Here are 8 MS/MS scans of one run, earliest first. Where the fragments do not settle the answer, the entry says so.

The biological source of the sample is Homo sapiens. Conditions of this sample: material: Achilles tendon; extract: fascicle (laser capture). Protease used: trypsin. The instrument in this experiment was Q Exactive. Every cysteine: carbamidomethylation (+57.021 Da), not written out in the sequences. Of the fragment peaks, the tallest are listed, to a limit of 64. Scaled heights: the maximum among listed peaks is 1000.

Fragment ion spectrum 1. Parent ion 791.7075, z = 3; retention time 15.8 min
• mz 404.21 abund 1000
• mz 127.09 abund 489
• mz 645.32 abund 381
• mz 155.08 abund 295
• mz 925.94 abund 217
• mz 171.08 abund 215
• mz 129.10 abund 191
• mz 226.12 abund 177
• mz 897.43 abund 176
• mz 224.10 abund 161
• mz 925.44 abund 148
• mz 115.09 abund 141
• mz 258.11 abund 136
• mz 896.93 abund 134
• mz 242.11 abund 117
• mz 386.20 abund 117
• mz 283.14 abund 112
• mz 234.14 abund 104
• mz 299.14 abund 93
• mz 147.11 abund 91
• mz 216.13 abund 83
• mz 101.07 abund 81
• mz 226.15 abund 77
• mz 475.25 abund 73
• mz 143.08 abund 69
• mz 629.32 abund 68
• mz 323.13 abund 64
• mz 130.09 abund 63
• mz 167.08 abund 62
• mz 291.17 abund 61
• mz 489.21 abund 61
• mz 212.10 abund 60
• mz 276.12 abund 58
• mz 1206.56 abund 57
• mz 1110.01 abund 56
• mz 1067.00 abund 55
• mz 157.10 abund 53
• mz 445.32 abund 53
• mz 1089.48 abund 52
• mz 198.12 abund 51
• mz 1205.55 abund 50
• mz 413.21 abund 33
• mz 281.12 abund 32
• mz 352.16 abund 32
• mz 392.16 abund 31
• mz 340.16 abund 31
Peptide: GPSGPQGP[Oxidation]GGPPGPKGNSGEP[Oxidation]GAP[Oxidation]GSK [20%]; alternatively GPSGPQGPGGPP[Oxidation]GPKGNSGEP[Oxidation]GAP[Oxidation]GSK [15%]
The peaks do not settle the modification site.
Peak assignments, taking the likeliest candidate: 101.07: imm. Q, 127.09: a2, 129.10: y1-H2O, 130.09: y1-NH3, 143.08: internal GP[Oxidation]-CO, 147.11: y1, 155.08: b2, 171.08: internal GP[Oxidation], 198.12: internal PQ-CO, 212.10: internal GGP, 216.13: y2-H2O, 224.10: b3-H2O, 226.12: internal PQ, 226.15: internal PK, 234.14: y2, 242.11: b3, 258.11: internal P[Oxidation]GS, 281.12: b4-H2O, 283.14: internal GPQ, 291.17: y3, 299.14: b4, 340.16: internal GPQG, 386.20: y4-H2O, 404.21: y4, 475.25: y5, 645.32: y7, 896.93: y20++, 897.43: y20++ 13C, 925.44: y21++, 925.94: y21++ 13C, 1089.48: y12, 1110.01: y25++

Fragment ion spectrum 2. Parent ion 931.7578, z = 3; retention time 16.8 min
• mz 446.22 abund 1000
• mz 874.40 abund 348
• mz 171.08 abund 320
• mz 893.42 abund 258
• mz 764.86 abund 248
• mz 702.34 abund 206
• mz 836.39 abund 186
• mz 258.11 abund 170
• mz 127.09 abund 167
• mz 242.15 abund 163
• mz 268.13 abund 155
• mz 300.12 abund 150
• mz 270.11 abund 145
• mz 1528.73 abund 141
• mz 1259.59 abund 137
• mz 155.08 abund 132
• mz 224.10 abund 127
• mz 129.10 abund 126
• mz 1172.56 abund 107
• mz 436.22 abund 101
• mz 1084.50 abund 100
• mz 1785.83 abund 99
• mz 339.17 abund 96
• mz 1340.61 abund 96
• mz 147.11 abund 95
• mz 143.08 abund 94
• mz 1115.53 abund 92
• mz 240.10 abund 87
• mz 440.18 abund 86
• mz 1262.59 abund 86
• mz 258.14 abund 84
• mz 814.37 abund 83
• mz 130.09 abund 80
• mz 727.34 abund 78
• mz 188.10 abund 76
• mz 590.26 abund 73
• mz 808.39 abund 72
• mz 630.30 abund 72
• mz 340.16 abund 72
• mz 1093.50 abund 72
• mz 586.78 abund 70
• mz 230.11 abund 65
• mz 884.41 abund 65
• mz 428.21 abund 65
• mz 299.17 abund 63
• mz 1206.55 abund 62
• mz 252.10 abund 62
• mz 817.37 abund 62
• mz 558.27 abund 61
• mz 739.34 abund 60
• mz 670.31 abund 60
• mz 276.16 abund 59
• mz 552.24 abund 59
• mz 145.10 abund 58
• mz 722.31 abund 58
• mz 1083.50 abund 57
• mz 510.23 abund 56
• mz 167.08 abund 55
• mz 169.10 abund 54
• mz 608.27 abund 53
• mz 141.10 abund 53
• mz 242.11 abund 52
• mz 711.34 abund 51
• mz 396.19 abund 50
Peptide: DGPP[Oxidation]GPAGNTGAP[Oxidation]GSP[Oxidation]GVSGP[Oxidation]KGDAGQP[Oxidation]GEK [70%]
Peak assignments: 127.09: internal GP-CO, 129.10: y1-H2O, 130.09: y1-NH3, 141.10: internal PA-CO, 143.08: internal P[Oxidation]G-CO, 147.11: y1, 155.08: internal GP, 169.10: internal PA, 171.08: internal P[Oxidation]G, 230.11: internal TGA, 240.10: internal P[Oxidation]GS-H2O, 242.11: a3, 242.15: internal P[Oxidation]K, 252.10: b3-H2O, 258.11: internal P[Oxidation]GS, 258.14: y2-H2O, 268.13: internal GPP[Oxidation], 270.11: b3, 276.16: y2, 299.17: internal GP[Oxidation]K, 300.12: internal P[Oxidation]GE, 339.17: internal P[Oxidation]GPA, 340.16: internal PAGN, 396.19: internal P[Oxidation]GPAG, 428.21: y4-H2O, 436.22: internal PP[Oxidation]GPA, 440.18: b5, 446.22: y4, 510.23: internal P[Oxidation]GPAGN, 558.27: y11++, 586.78: y12++, 590.26: b7-H2O, 608.27: b7, 630.30: y13++, 702.34: y7, 764.86: y16++, 808.39: y17++, 817.37: y8, 874.40: y9, 884.41: y19-H2O++, 893.42: y19++, 1084.50: y24-H2O++, 1093.50: y24++, 1115.53: y11, 1172.56: y12, 1259.59: y13, 1262.59: y28++, 1528.73: y16, 1785.83: y19

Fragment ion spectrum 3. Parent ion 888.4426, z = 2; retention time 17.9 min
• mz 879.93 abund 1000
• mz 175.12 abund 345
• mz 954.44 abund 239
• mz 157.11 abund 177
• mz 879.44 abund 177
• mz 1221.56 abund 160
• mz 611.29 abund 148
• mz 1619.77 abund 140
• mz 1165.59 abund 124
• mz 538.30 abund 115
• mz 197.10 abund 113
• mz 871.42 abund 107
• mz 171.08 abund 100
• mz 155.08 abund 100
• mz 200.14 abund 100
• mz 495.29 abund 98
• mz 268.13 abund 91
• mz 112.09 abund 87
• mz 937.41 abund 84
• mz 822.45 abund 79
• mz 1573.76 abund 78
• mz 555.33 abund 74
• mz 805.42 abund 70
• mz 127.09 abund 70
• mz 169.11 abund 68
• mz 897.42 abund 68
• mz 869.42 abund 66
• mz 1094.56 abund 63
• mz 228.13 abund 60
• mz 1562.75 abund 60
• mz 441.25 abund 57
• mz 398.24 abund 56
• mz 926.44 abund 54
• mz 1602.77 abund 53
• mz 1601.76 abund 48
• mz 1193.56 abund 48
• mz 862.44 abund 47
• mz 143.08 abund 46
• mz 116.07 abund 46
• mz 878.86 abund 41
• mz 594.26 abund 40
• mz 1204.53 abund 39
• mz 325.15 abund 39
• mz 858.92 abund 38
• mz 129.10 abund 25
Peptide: RGPNGEAGSAGPP[Oxidation]GPP[Oxidation]GLR [35%]
Peak assignments: 112.09: imm. R-NH3, 127.09: internal GP-CO, 143.08: internal P[Oxidation]G-CO, 155.08: internal GP, 157.11: y1-H2O, 171.08: internal P[Oxidation]G, 175.12: y1, 197.10: b2-NH3, 268.13: internal GPP[Oxidation], 325.15: internal GPP[Oxidation]G, 441.25: y4-NH3, 538.30: y5-NH3, 555.33: y5, 594.26: b6-NH3, 611.29: b6, 805.42: y8-NH3, 822.45: y8, 862.44: y9-NH3, 869.42: a10, 879.44: precursor-H2O++, 879.93: precursor-NH3++, 897.42: b10, 926.44: a11, 937.41: b11-NH3, 954.44: b11, 1094.56: y12, 1165.59: y13, 1193.56: a14, 1204.53: b14-NH3, 1221.56: b14, 1562.75: y17, 1573.76: a18, 1601.76: b18, 1602.77: b18 13C, 1619.77: y18

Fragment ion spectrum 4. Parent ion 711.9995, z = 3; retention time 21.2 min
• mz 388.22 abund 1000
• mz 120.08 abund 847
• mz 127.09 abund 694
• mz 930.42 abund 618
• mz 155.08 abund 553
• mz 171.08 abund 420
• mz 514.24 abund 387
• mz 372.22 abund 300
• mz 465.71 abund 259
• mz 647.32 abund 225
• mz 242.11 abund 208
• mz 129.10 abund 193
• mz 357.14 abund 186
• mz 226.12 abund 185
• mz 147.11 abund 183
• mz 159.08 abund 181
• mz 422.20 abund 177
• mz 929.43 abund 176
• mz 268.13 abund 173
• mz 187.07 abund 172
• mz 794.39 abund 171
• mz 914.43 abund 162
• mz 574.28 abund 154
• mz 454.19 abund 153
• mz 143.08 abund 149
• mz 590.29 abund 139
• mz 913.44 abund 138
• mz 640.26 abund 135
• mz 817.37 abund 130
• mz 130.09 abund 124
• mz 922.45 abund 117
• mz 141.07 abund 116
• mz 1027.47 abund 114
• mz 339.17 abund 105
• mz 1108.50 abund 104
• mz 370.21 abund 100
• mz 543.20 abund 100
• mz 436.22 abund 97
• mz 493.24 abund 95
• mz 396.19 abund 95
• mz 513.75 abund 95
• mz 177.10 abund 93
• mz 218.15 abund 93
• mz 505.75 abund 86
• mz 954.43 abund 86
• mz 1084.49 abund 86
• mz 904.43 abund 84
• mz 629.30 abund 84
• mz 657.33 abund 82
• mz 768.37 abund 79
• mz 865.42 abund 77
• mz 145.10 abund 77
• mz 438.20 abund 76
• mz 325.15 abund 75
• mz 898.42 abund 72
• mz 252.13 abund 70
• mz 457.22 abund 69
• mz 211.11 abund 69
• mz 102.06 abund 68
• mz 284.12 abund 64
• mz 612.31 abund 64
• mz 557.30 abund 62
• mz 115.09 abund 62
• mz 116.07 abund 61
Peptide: unassigned

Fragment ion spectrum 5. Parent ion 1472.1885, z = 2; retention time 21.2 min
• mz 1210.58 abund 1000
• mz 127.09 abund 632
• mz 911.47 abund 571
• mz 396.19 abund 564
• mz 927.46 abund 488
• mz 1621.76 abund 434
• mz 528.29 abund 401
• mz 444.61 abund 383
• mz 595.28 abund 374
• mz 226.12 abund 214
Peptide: GPP[Oxidation]GAAGAP[Oxidation]GPQGFQGPAGEP[Oxidation]GEPGQTGPAGAR [15%]; alternatively GPP[Oxidation]GAAGAP[Oxidation]GPQGFQGPAGEPGEP[Oxidation]GQTGPAGAR [15%]
The peaks do not settle the modification site.
Peak assignments, taking the likeliest candidate: 127.09: a2, 226.12: internal PQ, 396.19: b5, 528.29: y6, 595.28: b8, 911.47: y10, 1210.58: y13, 1621.76: y18

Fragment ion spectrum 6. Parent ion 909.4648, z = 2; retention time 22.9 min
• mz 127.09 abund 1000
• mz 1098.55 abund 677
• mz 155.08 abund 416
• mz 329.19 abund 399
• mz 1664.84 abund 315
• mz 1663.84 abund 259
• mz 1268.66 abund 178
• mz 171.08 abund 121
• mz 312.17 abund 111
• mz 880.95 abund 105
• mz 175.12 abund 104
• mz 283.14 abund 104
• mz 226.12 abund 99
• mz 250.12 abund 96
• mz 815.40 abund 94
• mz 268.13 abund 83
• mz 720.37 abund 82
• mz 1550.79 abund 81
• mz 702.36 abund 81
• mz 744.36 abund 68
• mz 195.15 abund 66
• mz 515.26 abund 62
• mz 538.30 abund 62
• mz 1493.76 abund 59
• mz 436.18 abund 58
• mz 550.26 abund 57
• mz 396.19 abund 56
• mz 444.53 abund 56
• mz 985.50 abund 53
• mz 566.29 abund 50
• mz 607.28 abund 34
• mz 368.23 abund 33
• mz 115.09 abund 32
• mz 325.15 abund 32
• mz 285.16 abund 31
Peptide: GPP[Oxidation]GPQGLP[Oxidation]GLAGTAGEPGR [75%]
Peak assignments: 127.09: a2, 155.08: b2, 171.08: internal P[Oxidation]G, 175.12: y1, 226.12: internal PQ, 250.12: b3-H2O, 268.13: b3, 283.14: internal GPQ, 312.17: y3-NH3, 325.15: b4, 329.19: y3, 396.19: internal P[Oxidation]GPQ, 515.26: y5, 550.26: b6, 566.29: internal P[Oxidation]GPQGL, 607.28: b7, 702.36: b8-H2O, 720.37: b8, 744.36: y8, 815.40: y9, 880.95: y19++, 985.50: y11, 1098.55: y12, 1268.66: y14, 1493.76: y16, 1550.79: y17, 1663.84: y18, 1664.84: y18 13C

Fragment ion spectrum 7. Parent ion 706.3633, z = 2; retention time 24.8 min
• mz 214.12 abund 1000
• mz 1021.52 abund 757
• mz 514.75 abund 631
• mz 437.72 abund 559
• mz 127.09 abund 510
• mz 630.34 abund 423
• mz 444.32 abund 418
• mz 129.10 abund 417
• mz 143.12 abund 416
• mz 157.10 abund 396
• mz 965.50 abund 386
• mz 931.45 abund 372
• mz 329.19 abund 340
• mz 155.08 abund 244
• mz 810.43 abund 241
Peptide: GVGLGPGPM[Oxidation]GLMGPR [40%]; alternatively GVGLGPGP[Oxidation]MGLMGPR [25%]; alternatively GVGLGP[Oxidation]GPMGLMGPR [5%]
The peaks do not settle the modification site.
Peak assignments, taking the likeliest candidate: 127.09: internal GP-CO, 129.10: a2, 155.08: internal GP, 157.10: b2, 214.12: b3, 329.19: y3, 437.72: y8++, 514.75: y10++, 630.34: y6, 810.43: y8-CH4SO, 931.45: y9, 1021.52: y11-CH4SO

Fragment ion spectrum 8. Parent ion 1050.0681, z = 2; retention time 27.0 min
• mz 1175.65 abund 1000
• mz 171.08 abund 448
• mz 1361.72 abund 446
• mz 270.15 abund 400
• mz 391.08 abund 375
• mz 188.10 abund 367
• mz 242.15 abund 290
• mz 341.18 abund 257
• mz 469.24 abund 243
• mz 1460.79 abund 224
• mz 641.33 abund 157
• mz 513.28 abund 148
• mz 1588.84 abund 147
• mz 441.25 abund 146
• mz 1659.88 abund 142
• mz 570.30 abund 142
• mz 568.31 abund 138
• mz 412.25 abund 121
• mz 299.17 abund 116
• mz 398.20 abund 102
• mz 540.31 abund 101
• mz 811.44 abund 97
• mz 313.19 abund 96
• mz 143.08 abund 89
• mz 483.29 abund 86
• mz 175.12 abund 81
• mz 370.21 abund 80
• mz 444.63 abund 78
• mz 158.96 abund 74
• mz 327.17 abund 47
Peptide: GLP[Oxidation]GVAGAVGEPGPLGIAGPP[Oxidation]GAR [70%]
Peak assignments: 143.08: internal P[Oxidation]G-CO, 171.08: internal P[Oxidation]G, 175.12: y1, 242.15: internal GIA, 270.15: internal P[Oxidation]GV, 299.17: internal VAGA, 313.19: a4, 341.18: b4, 398.20: internal P[Oxidation]GVAG, 469.24: internal P[Oxidation]GVAGA, 513.28: y5, 540.31: a7, 568.31: b7, 570.30: y6, 641.33: y7, 811.44: y9, 1175.65: y13, 1361.72: y15, 1460.79: y16, 1588.84: y18, 1659.88: y19